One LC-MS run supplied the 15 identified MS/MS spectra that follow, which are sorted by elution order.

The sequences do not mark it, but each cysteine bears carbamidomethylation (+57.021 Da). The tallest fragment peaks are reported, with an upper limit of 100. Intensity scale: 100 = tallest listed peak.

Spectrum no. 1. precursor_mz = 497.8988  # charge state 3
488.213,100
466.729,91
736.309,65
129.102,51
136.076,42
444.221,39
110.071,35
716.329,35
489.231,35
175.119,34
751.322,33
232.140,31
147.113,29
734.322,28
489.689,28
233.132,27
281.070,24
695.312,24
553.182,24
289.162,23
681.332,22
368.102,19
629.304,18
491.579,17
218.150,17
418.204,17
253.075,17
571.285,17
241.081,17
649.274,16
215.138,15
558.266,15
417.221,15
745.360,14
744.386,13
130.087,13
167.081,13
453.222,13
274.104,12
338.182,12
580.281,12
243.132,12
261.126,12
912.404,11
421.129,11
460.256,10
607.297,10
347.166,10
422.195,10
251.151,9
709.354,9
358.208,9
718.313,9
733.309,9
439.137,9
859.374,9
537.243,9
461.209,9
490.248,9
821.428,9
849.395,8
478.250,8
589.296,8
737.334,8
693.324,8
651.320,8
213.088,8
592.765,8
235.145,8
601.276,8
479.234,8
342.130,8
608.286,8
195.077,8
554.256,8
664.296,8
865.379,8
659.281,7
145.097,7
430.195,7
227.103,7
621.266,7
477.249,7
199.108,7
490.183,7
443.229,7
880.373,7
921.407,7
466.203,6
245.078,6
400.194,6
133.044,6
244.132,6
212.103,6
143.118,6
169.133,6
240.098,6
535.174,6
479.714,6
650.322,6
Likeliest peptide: KGEQQPEDYQGGR (99%)
Modified residues: none
Error: -0.3 ppm
What each peak is:
- immonium Y, 136.076
- y1+, 175.119
- y2+, 232.140
- y3+, 289.162
- y4-NH3+, 400.194
- y4+, 417.221
- b4+, 443.229
- y8++, 461.209
- b5-NH3+, 554.256
- b5+, 571.285
- y5+, 580.281
- b6-H2O+, 650.322
- y6+, 695.312
- b8+, 912.404
- y8+, 921.407

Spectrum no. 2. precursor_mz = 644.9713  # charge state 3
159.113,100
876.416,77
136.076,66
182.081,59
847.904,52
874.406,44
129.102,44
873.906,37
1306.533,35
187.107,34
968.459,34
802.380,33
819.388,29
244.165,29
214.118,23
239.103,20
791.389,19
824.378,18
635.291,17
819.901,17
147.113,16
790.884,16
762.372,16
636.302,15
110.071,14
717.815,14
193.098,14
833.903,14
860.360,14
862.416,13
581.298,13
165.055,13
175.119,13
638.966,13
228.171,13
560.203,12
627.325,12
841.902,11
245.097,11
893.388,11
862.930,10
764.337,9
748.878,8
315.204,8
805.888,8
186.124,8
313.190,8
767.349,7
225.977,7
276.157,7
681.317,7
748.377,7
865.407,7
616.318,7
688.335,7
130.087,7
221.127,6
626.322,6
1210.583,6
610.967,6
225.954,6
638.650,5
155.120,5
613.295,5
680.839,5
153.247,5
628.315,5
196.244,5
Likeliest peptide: SVVNVKPDSNEETEEEK (99%)
Modified residues: none
Error: -2.0 ppm
What each peak is:
- y1-H2O+, 129.102
- y1-NH3+, 130.087
- y1+, 147.113
- a2+, 159.113
- b2+, 187.107
- y2+, 276.157
- VVN internal, 313.190
- y5+, 635.291
- precursor-H2O+++, 638.966
- y12++, 717.815
- y6+, 764.337
- y13++, 767.349
- y14++, 824.378
- y15-NH3++, 865.407
- y15++, 873.906
- y15++ 13C, 874.406
- y7+, 893.388
- y11+, 1306.533

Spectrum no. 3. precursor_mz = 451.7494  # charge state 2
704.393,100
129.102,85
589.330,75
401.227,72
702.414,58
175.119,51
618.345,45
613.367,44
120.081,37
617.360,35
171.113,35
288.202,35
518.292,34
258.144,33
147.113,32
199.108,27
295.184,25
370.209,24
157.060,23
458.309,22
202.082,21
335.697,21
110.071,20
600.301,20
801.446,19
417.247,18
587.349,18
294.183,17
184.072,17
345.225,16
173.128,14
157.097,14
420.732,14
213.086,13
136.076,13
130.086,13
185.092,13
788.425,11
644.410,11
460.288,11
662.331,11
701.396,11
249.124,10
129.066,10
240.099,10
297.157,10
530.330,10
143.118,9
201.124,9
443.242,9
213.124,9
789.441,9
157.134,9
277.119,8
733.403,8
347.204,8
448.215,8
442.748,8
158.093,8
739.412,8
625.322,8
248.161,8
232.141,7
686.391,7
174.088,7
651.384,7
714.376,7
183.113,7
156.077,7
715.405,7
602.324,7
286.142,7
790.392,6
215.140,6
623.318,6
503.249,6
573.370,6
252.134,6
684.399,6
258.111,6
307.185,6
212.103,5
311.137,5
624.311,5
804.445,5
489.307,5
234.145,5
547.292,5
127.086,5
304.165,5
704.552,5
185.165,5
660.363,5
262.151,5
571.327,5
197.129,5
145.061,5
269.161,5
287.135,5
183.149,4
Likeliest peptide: TPSSIEIR (99%)
Modified residues: none
Error: -2.9 ppm
What each peak is:
- y1-NH3+, 158.093
- a2+, 171.113
- y1+, 175.119
- b2+, 199.108
- a3+, 258.144
- b3+, 286.142
- y2+, 288.202
- y7++, 401.227
- y3+, 417.247
- precursor-H2O++, 442.748
- precursor-NH3++, 443.242
- y4+, 530.330
- y5+, 617.360
- y6+, 704.393
- y7+, 801.446

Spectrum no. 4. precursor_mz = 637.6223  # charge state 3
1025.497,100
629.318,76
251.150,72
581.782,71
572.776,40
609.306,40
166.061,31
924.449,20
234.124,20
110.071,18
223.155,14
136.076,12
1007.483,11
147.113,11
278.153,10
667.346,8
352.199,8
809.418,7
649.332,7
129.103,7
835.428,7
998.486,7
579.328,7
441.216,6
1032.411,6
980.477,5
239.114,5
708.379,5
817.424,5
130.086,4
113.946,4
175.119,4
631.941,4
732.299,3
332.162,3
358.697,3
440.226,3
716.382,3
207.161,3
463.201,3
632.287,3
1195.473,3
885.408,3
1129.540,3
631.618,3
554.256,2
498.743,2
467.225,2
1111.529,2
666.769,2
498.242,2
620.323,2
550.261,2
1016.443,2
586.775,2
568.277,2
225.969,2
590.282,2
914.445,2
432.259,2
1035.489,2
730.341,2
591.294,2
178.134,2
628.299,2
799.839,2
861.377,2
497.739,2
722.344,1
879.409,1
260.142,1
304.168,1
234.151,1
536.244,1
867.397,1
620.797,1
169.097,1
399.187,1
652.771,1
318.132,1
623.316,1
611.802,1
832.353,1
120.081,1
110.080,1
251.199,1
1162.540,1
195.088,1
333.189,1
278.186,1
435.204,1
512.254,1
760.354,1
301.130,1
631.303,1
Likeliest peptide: REAEMDGQDYHFVASR (90%)
Modified residues: none
Error: +3.8 ppm
What each peak is:
- immonium H, 110.071
- immonium F, 120.081
- immonium Y, 136.076
- y1+, 175.119
- y3+, 333.189
- y6++, 358.697
- y4+, 432.259
- y7++, 440.226
- y8++, 497.739
- y5+, 579.328
- y10++, 590.282
- precursor-H2O+++, 631.618
- precursor-NH3+++, 631.941
- b11++, 666.769
- y6+, 716.382
- b6+, 732.299
- b9+, 1032.411
- y10-NH3+, 1162.540
- b10+, 1195.473
Likely interfering peptide: IHTDTVPAYMK (2+, m/z 638.32): y1+ 147.113, b2+ 251.150, y2+ 278.153, b3+ 352.199, y3+ 441.216, b4+ 467.225, y4+ 512.254, b5+ 568.277, y5+ 609.306, b6+ 667.346, y6+ 708.379, y7+ 809.418, b8+ 835.428, y8+ 924.449, y9+ 1025.497, b10+ 1129.540

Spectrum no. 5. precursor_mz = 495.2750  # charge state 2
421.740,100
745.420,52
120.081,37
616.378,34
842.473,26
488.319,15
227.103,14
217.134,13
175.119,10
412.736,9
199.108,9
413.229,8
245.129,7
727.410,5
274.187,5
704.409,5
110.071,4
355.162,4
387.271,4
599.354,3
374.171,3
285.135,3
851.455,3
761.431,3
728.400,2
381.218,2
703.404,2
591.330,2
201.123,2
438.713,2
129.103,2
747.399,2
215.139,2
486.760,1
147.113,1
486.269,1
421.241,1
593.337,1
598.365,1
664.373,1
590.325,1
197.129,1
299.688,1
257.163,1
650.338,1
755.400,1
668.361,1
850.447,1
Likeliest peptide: FPEQTIVR (99%)
Modified residues: none
Error: +1.3 ppm
What each peak is:
- immonium F, 120.081
- y1+, 175.119
- TI-H2O internal, 197.129
- PE-CO internal, 199.108
- TI internal, 215.139
- a2+, 217.134
- PE internal, 227.103
- b2+, 245.129
- y2-NH3+, 257.163
- y2+, 274.187
- y5-H2O++, 299.688
- PEQ internal, 355.162
- b3+, 374.171
- y3+, 387.271
- y7-H2O++, 412.736
- y7-NH3++, 413.229
- y7++, 421.740
- precursor-H2O++, 486.269
- precursor-NH3++, 486.760
- y4+, 488.319
- y5-H2O+, 598.365
- y5-NH3+, 599.354
- y5+, 616.378
- PEQTIV internal, 668.361
- y6-H2O+, 727.410
- y6-NH3+, 728.400
- y6+, 745.420
- y7+, 842.473

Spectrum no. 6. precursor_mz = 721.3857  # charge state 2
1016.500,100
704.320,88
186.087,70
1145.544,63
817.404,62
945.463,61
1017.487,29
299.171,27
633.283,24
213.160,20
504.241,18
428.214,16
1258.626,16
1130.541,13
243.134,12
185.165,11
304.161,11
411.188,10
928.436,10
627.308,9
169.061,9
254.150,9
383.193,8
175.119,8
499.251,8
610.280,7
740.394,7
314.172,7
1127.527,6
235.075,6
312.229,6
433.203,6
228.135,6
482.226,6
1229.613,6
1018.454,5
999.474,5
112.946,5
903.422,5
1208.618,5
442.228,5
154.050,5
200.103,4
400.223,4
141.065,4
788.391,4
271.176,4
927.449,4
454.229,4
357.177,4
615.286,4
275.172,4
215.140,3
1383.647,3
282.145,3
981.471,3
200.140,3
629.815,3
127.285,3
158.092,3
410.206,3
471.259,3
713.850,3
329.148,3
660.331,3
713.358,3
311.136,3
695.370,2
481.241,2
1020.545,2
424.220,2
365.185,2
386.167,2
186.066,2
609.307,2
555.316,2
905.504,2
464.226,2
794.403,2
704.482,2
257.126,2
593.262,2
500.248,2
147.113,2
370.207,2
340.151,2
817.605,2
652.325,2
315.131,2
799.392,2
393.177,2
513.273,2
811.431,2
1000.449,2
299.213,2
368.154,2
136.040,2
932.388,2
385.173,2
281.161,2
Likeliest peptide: VLVLNDQEDLQR (85%)
Modified residues: none
Error: -0.3 ppm
What each peak is:
- y1-NH3+, 158.092
- y1+, 175.119
- a2+, 185.165
- b2+, 213.160
- b3+, 312.229
- y5+, 660.331
- y6+, 788.391
- y7+, 903.422
- y9+, 1130.541
- y10+, 1229.613
Likely interfering peptide: ANLEAQIAEAEER (2+, m/z 722.36): b2+ 186.087, b3+ 299.171, y2+ 304.161, b4+ 428.214, y3+ 433.203, b5+ 499.251, y4+ 504.241, b6+ 627.308, y5+ 633.283, y6+ 704.320, b7+ 740.394, b8+ 811.431, y7+ 817.404, y8+ 945.463, y9+ 1016.500, y10+ 1145.544, y11+ 1258.626

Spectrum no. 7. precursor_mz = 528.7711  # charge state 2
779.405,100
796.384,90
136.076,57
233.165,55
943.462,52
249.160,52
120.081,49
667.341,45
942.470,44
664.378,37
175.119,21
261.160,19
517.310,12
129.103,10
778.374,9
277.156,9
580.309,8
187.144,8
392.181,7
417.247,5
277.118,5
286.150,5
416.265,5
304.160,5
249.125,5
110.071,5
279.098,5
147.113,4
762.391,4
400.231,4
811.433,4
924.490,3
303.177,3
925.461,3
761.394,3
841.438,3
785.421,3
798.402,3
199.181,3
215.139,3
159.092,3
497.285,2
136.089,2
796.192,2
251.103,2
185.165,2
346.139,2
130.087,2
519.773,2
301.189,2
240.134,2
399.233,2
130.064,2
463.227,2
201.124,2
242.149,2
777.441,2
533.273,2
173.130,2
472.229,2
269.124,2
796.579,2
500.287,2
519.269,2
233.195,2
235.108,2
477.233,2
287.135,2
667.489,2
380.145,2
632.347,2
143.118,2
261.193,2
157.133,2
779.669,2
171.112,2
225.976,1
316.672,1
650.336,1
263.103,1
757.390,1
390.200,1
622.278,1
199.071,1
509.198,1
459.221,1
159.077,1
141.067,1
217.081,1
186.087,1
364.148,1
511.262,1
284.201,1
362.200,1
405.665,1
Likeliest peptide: LFESYIER (99%)
Modified residues: none
Error: -1.1 ppm
What each peak is:
- immonium F, 120.081
- immonium Y, 136.076
- y1+, 175.119
- ES-H2O internal, 199.071
- ES internal, 217.081
- a2+, 233.165
- FE-CO internal, 249.125
- SY internal, 251.103
- b2+, 261.160
- FE internal, 277.118
- y2-H2O+, 286.150
- y2-NH3+, 287.135
- y2+, 304.160
- FES-H2O internal, 346.139
- FES internal, 364.148
- ESY internal, 380.145
- b3+, 390.200
- y3-H2O+, 399.233
- y3+, 417.247
- b4-H2O+, 459.221
- y7-H2O++, 463.227
- y7++, 472.229
- b4+, 477.233
- y4+, 580.309
- y5+, 667.341
- y6-H2O+, 778.374
- y6+, 796.384
Likely interfering peptide: IYDFTIQR (2+, m/z 528.28): b2+ 277.156, y2+ 303.177, b3+ 392.181, y3+ 416.265, y4+ 517.310, y5+ 664.378, y6+ 779.405, y7+ 942.470

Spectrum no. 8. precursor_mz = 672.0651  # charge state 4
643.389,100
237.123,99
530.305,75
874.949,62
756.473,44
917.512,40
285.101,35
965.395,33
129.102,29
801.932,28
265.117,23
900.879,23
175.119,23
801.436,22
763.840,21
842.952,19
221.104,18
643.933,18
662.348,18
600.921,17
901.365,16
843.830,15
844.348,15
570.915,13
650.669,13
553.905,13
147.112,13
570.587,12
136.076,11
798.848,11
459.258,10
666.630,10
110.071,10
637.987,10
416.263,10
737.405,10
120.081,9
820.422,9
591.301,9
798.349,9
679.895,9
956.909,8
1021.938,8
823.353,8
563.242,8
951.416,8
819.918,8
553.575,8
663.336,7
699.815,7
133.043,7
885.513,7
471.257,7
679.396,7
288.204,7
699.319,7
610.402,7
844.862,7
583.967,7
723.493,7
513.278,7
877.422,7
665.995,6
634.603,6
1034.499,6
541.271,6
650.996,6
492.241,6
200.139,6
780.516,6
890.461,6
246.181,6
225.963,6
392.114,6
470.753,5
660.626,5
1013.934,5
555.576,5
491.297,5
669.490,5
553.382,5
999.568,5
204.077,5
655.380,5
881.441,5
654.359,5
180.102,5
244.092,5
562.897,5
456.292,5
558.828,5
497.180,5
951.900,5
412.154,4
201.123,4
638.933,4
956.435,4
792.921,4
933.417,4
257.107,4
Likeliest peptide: M[Oxidation]HPDLSPHLHTDECNELINQLR (99%)
Modified residues: oxidation on M1
Error: -4.5 ppm
Organism: Scophthalmus maximus
What each peak is:
- immonium H, 110.071
- immonium C(cam), 133.043
- y1+, 175.119
- b2-CH4SO+, 221.104
- a2+, 257.107
- b2+, 285.101
- y2+, 288.204
- y3+, 416.263
- b4+, 497.180
- y4-NH3+, 513.278
- y4+, 530.305
- b14+++, 562.897
- b15+++, 600.921
- y5+, 643.389
- b16+++, 643.933
- b12++, 699.319
- b12++ 13C, 699.815
- y6+, 756.473
- b13++, 763.840
- y7+, 885.513
- b15++, 900.879
- b16++, 965.395
- y8+, 999.568
- b17++, 1021.938
Likely interfering peptide: RVVVVGIGNSGSDIAVETSR (3+, m/z 672.37): y4+ 492.241, b5+ 553.382, b6+ 610.402, y6+ 662.348, b7+ 723.493, y8+ 890.461

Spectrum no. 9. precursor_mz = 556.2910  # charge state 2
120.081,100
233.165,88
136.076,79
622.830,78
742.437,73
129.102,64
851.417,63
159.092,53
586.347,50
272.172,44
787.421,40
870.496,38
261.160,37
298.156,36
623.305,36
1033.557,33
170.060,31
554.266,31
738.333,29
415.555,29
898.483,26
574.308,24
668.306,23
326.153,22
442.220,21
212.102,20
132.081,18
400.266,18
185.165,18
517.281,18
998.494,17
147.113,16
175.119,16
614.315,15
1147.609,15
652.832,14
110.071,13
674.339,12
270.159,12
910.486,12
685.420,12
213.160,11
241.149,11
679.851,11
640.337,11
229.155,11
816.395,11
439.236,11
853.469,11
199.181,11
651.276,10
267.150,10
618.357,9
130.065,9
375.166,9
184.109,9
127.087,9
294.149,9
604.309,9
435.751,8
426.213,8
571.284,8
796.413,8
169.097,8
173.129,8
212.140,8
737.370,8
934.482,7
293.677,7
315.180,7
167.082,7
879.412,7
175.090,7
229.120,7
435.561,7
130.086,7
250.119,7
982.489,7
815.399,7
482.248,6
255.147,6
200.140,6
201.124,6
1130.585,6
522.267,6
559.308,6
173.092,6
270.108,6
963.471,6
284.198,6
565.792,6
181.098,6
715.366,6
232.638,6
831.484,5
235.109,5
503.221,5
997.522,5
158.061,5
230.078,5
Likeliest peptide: LFLDTDLM[Oxidation]K (99%)
Modified residues: oxidation on M8
Error: +3.9 ppm
What each peak is:
- immonium F, 120.081
- y1-H2O+, 129.102
- y1-NH3+, 130.086
- y1+, 147.113
- a2+, 233.165
- b2+, 261.160
- y2+, 294.149
- y7++, 426.213
- y5-CH4SO+, 559.308
- y5+, 623.305
- y6-CH4SO+, 674.339
- y6+, 738.333
- y7-CH4SO+, 787.421
- y7+, 851.417
- y8-CH4SO+, 934.482
- y8+, 998.494
Likely interfering peptide: WKPPMIDNPNYQGVWKPR (4+, m/z 557.29): y1+ 175.119, y2+ 272.172, b2+ 315.180, y3+ 400.266, y4+ 586.347, y6+ 742.437, y7+ 870.496, y8+ 1033.557

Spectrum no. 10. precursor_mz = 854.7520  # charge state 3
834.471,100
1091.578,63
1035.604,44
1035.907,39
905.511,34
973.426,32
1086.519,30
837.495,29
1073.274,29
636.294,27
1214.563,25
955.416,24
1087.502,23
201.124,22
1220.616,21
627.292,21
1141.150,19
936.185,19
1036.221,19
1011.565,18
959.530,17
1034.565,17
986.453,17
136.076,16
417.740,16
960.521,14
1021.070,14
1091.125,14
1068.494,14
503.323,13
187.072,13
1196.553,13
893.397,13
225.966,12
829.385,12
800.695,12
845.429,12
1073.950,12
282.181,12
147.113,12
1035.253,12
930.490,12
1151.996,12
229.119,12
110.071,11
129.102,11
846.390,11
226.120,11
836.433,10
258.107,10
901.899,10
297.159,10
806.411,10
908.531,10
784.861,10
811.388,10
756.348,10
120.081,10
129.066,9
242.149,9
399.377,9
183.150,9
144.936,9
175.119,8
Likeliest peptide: EVDGDRDSVLQGAEGEAPSFSGIVK (99%)
Modified residues: none
Error: +3.8 ppm
What each peak is:
- immonium F, 120.081
- GA internal, 129.066
- y1-H2O+, 129.102
- y1+, 147.113
- EG internal, 187.072
- a2+, 201.124
- b2+, 229.119
- LQ internal, 242.149
- GAE internal, 258.107
- y8++, 417.740
- y5+, 503.323
- b12-H2O++, 627.292
- b12++, 636.294
- b15-NH3++, 756.348
- b16++, 829.385
- y8+, 834.471
- y17-NH3++, 836.433
- y9+, 905.511
- b9-H2O+, 955.416
- b9+, 973.426
- y10+, 1034.565
- b10-H2O+, 1068.494
- b10+, 1086.519
- y11+, 1091.578
- b11-H2O+, 1196.553
- b11+, 1214.563
- y12+, 1220.616

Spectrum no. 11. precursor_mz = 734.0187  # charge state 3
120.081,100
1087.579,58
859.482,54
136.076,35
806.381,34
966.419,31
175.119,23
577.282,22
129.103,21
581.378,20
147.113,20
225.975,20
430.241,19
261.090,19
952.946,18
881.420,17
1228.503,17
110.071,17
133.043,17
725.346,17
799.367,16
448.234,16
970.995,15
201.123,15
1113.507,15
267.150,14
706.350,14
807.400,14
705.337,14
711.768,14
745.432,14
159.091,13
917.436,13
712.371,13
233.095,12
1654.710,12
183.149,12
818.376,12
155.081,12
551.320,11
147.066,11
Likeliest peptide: LRPLTYDIDFCTQECLR (90%)
Modified residues: only the fixed ones
Error: -5.0 ppm
What each peak is:
- immonium F, 120.081
- immonium C(cam), 133.043
- immonium Y, 136.076
- y1+, 175.119
- b7++, 430.241
- y3+, 448.234
- y4+, 577.282
- b5+, 581.378
- y5+, 705.337
- y6+, 806.381
- b7+, 859.482
- y7+, 966.419
- b9+, 1087.579
- y9+, 1228.503

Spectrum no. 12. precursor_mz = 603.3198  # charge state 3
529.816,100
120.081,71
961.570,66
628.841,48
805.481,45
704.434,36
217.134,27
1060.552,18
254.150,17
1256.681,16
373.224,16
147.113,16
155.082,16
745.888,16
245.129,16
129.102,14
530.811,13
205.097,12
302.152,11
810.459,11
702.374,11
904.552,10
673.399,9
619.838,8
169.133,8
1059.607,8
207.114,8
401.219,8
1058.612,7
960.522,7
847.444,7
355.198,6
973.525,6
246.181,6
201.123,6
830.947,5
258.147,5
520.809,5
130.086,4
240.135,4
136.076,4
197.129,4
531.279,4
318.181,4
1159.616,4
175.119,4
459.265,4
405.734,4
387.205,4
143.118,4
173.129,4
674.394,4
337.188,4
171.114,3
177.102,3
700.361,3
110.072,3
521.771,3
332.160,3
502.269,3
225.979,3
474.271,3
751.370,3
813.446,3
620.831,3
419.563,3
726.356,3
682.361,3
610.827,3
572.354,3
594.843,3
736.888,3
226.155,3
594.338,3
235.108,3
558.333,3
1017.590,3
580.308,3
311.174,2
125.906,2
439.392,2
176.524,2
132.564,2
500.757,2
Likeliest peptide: FGISFPVSYHTLNGIR (99%)
Modified residues: none
Error: -2.3 ppm
What each peak is:
- immonium H, 110.072
- immonium F, 120.081
- immonium Y, 136.076
- y1+, 175.119
- a2+, 177.102
- b2+, 205.097
- GIS-H2O internal, 240.135
- GIS internal, 258.147
- b3+, 318.181
- SFP internal, 332.160
- b4-H2O+, 387.205
- y7++, 405.734
- y4+, 459.265
- y9-H2O++, 521.771
- y5+, 572.354
- y10++, 580.308
- y11-H2O++, 619.838
- y11++, 628.841
- y6+, 673.399
- y12++, 702.374
- y13-H2O++, 736.888
- y13++, 745.888
- y7+, 810.459
- y15++, 830.947
- y8+, 973.525
- y9+, 1060.552
- y10+, 1159.616
- y11+, 1256.681
Likely interfering peptide: FPGVTPTFLVK (2+, m/z 603.35): y1+ 147.113, b2+ 245.129, y2+ 246.181, b3+ 302.152, b4+ 401.219, b5+ 502.269, y6+ 704.434, y7+ 805.481, y8+ 904.552, b9+ 960.522, y9+ 961.570

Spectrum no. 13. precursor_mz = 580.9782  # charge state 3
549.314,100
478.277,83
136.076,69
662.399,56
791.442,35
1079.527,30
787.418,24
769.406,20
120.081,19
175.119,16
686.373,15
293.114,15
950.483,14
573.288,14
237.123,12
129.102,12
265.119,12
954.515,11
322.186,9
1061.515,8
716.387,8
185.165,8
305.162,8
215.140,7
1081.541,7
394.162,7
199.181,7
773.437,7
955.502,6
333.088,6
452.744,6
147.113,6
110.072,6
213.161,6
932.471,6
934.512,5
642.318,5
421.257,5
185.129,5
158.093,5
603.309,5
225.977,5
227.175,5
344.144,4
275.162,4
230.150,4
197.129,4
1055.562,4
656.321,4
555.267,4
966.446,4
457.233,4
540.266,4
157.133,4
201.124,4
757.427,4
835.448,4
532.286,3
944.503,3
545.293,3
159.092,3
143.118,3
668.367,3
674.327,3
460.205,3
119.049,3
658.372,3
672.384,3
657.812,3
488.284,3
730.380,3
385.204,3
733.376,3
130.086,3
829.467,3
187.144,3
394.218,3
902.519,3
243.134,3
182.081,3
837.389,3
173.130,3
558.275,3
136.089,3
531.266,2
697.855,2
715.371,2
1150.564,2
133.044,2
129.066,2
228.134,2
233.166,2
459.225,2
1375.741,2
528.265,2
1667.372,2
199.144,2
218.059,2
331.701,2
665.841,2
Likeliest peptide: TKDDLLTYEIAGVFR (98%)
Modified residues: none
Error: +1.9 ppm
What each peak is:
- immonium F, 120.081
- AG internal, 129.066
- immonium Y, 136.076
- IA-CO internal, 157.133
- y1-NH3+, 158.093
- y1+, 175.119
- IA internal, 185.129
- LT-CO internal, 187.144
- LT-H2O internal, 197.129
- LL-CO internal, 199.181
- LT internal, 215.140
- LL internal, 227.175
- AGV internal, 228.134
- b2+, 230.150
- TY-CO internal, 237.123
- EI internal, 243.134
- TY internal, 265.119
- y5++, 275.162
- YE internal, 293.114
- y2-NH3+, 305.162
- y2+, 322.186
- y6++, 331.701
- DDL internal, 344.144
- b7-H2O++, 385.204
- TYE internal, 394.162
- b7++, 394.218
- y3+, 421.257
- b4+, 460.205
- y4+, 478.277
- b9-H2O++, 531.266
- y5-NH3+, 532.286
- b9++, 540.266
- a5+, 545.293
- y5+, 549.314
- b5+, 573.288
- y6+, 662.399
- b6-H2O+, 668.367
- b6+, 686.373
- b7-H2O+, 769.406
- y7-H2O+, 773.437
- b7+, 787.418
- y7+, 791.442
- b8-H2O+, 932.471
- b8+, 950.483
- y9+, 1055.562
- b9-H2O+, 1061.515
- b9+, 1079.527

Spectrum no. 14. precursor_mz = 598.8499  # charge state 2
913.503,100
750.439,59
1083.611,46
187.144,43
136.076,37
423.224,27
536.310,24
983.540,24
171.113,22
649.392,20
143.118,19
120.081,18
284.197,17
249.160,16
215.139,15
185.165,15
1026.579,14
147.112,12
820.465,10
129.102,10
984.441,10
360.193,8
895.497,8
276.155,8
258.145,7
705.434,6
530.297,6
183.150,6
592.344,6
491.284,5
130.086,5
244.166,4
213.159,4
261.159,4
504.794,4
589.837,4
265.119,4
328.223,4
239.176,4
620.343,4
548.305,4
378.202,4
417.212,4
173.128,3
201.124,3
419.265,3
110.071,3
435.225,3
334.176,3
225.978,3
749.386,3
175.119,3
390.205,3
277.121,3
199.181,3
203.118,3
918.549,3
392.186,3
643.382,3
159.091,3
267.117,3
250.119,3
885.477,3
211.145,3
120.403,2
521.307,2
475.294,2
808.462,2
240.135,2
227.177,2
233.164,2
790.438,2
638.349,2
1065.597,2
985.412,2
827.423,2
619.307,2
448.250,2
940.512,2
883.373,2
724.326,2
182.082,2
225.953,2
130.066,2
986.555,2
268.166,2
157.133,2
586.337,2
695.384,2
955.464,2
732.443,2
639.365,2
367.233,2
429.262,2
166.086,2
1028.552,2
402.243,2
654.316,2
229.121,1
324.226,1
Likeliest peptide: LGIYTILFEK (99%)
Modified residues: none
Error: -0.0 ppm
What each peak is:
- immonium F, 120.081
- y1-H2O+, 129.102
- y1-NH3+, 130.086
- immonium Y, 136.076
- a2+, 143.118
- y1+, 147.112
- b2+, 171.113
- IL-CO internal, 199.181
- IL internal, 227.177
- LF-CO internal, 233.164
- y2-H2O+, 258.145
- LF internal, 261.159
- YT internal, 265.119
- y2+, 276.155
- FE internal, 277.121
- b3+, 284.197
- TIL internal, 328.223
- GIY internal, 334.176
- LFE internal, 390.205
- y3+, 423.224
- GIYT internal, 435.225
- y7-H2O++, 448.250
- TILF internal, 475.294
- IYTI internal, 491.284
- y8-H2O++, 504.794
- b5-H2O+, 530.297
- y4+, 536.310
- b5+, 548.305
- b6-H2O+, 643.382
- y5+, 649.392
- y6+, 750.439
- y7-H2O+, 895.497
- y7+, 913.503
- y8+, 1026.579
- y9-H2O+, 1065.597
- y9+, 1083.611
Likely interfering peptide: TLYDLANFLK (2+, m/z 599.33): b2+ 215.139, b3+ 378.202, y4+ 521.307, y5+ 592.344, y6+ 705.434

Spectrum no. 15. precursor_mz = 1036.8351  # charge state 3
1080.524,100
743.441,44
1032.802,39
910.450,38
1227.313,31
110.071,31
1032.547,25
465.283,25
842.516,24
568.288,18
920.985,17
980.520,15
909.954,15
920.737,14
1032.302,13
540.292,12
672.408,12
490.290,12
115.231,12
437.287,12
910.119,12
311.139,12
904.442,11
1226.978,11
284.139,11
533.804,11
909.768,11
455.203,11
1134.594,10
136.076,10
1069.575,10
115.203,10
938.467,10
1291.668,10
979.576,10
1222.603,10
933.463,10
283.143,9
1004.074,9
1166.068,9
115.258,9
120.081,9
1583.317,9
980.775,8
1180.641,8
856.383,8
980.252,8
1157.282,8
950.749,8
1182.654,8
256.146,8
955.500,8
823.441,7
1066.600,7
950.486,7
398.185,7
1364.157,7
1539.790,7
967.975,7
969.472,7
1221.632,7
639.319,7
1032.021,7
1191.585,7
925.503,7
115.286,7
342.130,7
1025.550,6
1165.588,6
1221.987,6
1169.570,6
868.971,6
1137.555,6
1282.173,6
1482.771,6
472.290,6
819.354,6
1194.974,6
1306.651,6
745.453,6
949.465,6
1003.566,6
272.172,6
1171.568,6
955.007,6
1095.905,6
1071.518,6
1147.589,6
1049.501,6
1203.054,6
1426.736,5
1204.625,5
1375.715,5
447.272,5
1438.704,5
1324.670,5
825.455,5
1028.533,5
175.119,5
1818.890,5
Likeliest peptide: YFAPWNGIPEDPVTGSAHTVLGSYWSEK (90%)
Modified residues: none
Error: +5.5 ppm
What each peak is:
- immonium H, 110.071
- immonium F, 120.081
- immonium Y, 136.076
- a2+, 283.143
- b2+, 311.139
- PED internal, 342.130
- PWN internal, 398.185
- PWNG internal, 455.203
- PWNGI internal, 568.288
- b7-NH3+, 819.354
- y7+, 856.383
- y17++, 909.954
- b8+, 949.465
- y8+, 969.472
- y20-H2O++, 1071.518
- y20++, 1080.524
- y22++, 1165.588
- y10+, 1169.570
- y23++, 1222.603
- y11+, 1306.651
- y25++, 1364.157
- y17+, 1818.890

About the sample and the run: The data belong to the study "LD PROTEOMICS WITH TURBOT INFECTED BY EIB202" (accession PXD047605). Species: Scophthalmus maximus. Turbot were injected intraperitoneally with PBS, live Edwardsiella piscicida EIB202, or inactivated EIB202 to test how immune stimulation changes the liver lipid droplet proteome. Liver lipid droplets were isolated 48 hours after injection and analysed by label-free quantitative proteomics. The sample: material: liver lipid droplets; time: 48 hours post-injection; treatment: PBS injection (control). Proteolysis was carried out with trypsin. Instrument used: Q Exactive HF. Fragmentation used: HCD.